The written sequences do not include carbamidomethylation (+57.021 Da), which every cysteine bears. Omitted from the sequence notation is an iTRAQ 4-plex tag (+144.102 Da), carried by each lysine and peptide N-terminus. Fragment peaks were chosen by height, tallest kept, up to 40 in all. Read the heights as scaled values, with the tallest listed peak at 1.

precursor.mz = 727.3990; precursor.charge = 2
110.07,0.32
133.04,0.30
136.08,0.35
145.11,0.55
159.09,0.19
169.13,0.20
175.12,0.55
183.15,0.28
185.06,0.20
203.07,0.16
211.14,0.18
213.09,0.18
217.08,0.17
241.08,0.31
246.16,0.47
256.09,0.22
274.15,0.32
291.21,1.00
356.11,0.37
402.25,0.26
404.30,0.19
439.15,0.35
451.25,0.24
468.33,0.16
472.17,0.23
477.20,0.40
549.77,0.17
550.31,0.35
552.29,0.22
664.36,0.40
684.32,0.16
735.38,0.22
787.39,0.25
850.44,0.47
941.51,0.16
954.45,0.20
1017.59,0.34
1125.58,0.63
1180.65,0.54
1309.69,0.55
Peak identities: y1 at 175.12, y9 at 1017.59, y10 at 1180.65, b1 at 274.15, b7 at 954.45, a1 at 246.16, imm. Y at 136.08, cleaved tag at 145.11
Suggested sequence: EYGFQNAILVR [unlikely] or EYGFQNALIVR [unlikely]
Observed mass: 1452.783 Da

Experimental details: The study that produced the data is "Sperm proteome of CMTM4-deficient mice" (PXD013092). Sample source (organism): Mus musculus. Conditions of this sample: material: sperm; itraq mix: Cmtm4 knockout and wild type. Proteins were digested with trypsin. Analysis was carried out on Q Exactive.